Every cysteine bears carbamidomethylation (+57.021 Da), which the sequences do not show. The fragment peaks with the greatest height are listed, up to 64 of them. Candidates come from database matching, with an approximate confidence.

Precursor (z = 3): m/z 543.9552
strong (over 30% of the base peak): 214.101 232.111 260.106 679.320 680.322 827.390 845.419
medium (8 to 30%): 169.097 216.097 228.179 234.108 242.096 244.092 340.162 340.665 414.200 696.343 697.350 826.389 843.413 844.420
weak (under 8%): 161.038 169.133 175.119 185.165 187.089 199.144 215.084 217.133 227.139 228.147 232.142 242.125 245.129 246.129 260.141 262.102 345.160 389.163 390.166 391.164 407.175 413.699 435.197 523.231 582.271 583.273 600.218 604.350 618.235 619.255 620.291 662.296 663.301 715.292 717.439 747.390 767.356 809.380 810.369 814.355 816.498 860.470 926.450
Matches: no reliable match

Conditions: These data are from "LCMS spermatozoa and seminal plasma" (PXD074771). Source organism: Equus caballus. Sample conditions: material: seminal plasma. Digestion of the proteins employed trypsin. Fragment spectra were generated by HCD and measured on Q Exactive HF.